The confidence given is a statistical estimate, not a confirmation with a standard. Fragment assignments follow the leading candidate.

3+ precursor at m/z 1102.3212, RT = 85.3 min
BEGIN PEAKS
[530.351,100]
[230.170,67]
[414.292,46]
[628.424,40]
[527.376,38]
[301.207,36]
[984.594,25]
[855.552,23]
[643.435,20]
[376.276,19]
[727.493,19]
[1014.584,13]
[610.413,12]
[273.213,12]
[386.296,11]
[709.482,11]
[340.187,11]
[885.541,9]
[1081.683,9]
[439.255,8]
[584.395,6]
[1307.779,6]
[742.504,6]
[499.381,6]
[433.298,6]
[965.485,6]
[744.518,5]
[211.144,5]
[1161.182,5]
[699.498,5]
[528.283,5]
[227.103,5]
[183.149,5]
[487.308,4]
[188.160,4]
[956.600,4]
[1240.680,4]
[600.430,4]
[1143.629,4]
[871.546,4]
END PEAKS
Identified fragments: 183.149 is int. PL-CO; 211.144 is int. PL; 227.103 is int. EP; 230.170 is whole tag; 273.213 is a1; 301.207 is b1; 340.187 is int. EPL; 376.276 is y1; 386.296 is a2; 414.292 is b2; 433.298 is y2; 439.255 is int. PLEV; 487.308 is int. K[TMT6plex]E; 499.381 is a3; 527.376 is b3; 528.283 is int. PPSFV; 530.351 is y3; 600.430 is a4; 610.413 is b4-H2O; 628.424 is b4; 643.435 is y4; 699.498 is a5; 709.482 is b5-H2O; 727.493 is b5; 742.504 is y5; 855.552 is b6; 871.546 is y6; 885.541 is int. PPSFVK[TMT6plex]; 956.600 is a7; 984.594 is b7; 1081.683 is y8; 1307.779 is y10
Shortlist:
- [TMT6plex]-ALLTVQEPPSFVK[TMT6plex]EPEPLEVLPGK[TMT6plex] (0.99)
Elemental formula: C146[13C]12H257N30[15N]3O42; Error: +3.5 ppm; Explained intensity: 92%; Bond coverage: 15 of 23; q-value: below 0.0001; Source protein: Titin (Ttn, A2ASS6); Protein positions: 6773-6796; Neutral mass: 3303.942 Da; Order taken from the database: P8-E14, P15-E16, P17-L18

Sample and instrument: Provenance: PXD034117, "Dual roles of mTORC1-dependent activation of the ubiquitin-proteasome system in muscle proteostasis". The biological material was derived from Mus musculus. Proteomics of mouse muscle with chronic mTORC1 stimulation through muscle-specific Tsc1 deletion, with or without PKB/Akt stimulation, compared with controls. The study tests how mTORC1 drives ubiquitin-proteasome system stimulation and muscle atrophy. Sample conditions: material: skeletal muscle. For digestion, trypsin was used. Measurements were performed with Q Exactive HF as the instrument.